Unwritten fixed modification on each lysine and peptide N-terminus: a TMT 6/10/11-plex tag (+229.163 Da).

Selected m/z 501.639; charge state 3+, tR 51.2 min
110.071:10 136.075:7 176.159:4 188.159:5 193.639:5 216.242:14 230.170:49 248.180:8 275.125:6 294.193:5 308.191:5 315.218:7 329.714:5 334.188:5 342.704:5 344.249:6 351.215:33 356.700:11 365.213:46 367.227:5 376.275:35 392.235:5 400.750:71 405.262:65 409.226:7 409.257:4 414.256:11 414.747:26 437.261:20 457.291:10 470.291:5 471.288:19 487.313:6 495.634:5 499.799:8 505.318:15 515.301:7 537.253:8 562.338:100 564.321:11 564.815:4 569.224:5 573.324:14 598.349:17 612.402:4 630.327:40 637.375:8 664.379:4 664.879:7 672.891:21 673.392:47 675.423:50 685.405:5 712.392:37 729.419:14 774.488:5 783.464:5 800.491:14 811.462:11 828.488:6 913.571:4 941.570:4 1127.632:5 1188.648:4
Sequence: RTQNVLGEK [99%]
Modified residues: only the fixed ones
Calculated mass: 1501.8982 Da
Matched intensity: 51%
Backbone bonds with an ion: 8 of 8
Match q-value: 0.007
Cleavage: one end was not made by the enzyme
Residues whose order the peaks leave open: none
What each peak is: {"y1": 376.275, "y2": 505.318, "y3": 562.338, "y4": 675.423, "y5": 774.488, "b1^2": 193.639, "b2": 487.313, "b3^2": 308.191, "b4": 729.419, "b4^2": 365.213, "b5": 828.488, "b5^2": 414.747, "b6": 941.570, "b6^2": 471.288, "b7^2": 499.799, "b8": 1127.632, "b8^2": 564.321, "b2-NH3": 470.291, "b3-NH3": 598.349, "b4-NH3": 712.392, "b4-NH3^2": 356.700, "b5-NH3": 811.462, "a5": 800.491, "a6": 913.571, "precursor-H2O^3": 495.634, "whole tag": 230.170}

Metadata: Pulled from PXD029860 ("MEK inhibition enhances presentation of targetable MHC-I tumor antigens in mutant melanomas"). Source species: Homo sapiens. Sample conditions: strain: SK-MEL-2; material: melanoma cells. The proteins were cleaved with trypsin. Tandem mass spectra were obtained on Orbitrap Exploris 480 by means of HCD fragmentation.